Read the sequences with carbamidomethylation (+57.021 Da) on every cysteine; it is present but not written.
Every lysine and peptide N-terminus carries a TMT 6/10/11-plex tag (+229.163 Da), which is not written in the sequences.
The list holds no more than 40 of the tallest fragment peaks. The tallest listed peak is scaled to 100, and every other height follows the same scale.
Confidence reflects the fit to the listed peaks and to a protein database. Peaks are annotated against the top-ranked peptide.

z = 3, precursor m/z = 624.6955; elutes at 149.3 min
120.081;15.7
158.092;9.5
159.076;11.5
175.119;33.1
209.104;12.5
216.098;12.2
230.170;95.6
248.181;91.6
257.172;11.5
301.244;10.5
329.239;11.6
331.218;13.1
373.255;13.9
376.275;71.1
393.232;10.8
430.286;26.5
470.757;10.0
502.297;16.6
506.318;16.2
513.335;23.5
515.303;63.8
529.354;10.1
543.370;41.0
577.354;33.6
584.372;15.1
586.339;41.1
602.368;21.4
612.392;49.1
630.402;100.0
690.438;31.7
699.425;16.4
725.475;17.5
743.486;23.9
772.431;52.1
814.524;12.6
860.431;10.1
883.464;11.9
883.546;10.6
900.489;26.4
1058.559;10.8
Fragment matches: 175.119 (y1 +R), 373.255 (y3 +VV), 502.297 (y4 +E), 772.431 (y7 +GNV), 900.489 (y8 +Q), 1058.559 (y10 +SA), 331.218 (b1 +T), 430.286 (b2 +V), 543.370 (b3 +L), 630.402 (b4 +S), 743.486 (b5 +I), 814.524 (b6 +A), 158.092 (y1-NH3), 883.464 (y8-NH3), 612.392 (b4-H2O), 725.475 (b5-H2O), 883.546 (b7-H2O), 159.076 (internal-AS), 230.170 (whole tag)
Best candidate: TVLSIASAQGNVEVVR, 99%
Modifications: only the fixed ones
Calculated monoisotopic mass: 1871.0679 Da
Mass error: -1.7 ppm
Backbone bonds with an ion: 11 of 15
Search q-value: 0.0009
Protein: Ankyrin repeat domain-containing protein 50 (ANKRD50, Q9ULJ7)
Order not shown by the fragments: S7-A8, G10-V12

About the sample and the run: Source species: Homo sapiens. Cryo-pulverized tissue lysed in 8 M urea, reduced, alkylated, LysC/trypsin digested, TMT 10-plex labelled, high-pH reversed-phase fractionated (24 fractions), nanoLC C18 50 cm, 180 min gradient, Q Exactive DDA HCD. Experimental condition: material: lung tissue; clinical group: never-smoker lung adenocarcinoma without EGFR or ALK alteration; extract: tryptic peptides, high-pH reversed-phase fraction, global proteome; fraction: 11. Protease for the digest: trypsin. Acquisition: HCD on Q Exactive.